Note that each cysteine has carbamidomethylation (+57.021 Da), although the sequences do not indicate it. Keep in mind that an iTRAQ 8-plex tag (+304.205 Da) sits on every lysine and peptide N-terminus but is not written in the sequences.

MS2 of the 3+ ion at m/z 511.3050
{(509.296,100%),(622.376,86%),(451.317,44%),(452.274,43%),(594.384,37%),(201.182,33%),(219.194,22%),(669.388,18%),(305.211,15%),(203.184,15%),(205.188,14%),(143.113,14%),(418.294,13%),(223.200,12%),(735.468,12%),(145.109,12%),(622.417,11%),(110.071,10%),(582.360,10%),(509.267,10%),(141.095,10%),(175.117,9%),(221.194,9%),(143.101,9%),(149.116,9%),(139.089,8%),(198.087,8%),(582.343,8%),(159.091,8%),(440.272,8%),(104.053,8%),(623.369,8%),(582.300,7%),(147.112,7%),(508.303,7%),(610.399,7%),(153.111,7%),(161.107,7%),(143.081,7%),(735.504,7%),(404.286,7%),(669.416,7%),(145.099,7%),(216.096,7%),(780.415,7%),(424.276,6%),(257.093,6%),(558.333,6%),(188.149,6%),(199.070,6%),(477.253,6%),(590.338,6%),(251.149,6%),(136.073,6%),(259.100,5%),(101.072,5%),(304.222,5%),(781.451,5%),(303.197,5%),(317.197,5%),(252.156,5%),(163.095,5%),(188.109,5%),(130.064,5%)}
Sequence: FGLIQSMK (confidence 99%)
Elemental formula: C56[13C]14H118N16[15N]2O17S
Calculated mass: 1530.9053 Da
Mass error: -7.9 ppm
Cleavages seen: 7 of 7
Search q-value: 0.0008
From protein: IST1 homolog (IST1, A0ABI7WBL2)
Residues: 92-99
Organism: Felis catus
Observed mass: 1530.893 Da
Peak labels: 104.053 = imm. M | 198.087 = QS-H2O internal | 216.096 = QS internal | 305.211 = tag ion | 451.317 = y1 | 452.274 = b1 | 509.296 = b2 | 582.360 = y2 | 594.384 = a3 | 622.376 = b3 | 669.388 = y3 | 735.468 = b4 | 780.415 = y4-NH3

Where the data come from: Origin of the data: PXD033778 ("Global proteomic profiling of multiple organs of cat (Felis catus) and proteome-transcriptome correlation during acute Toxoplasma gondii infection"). Organism(s): Felis catus. The sample: time: 7 days post-infection. Digestion protease: trypsin. Instrument = TripleTOF 5600.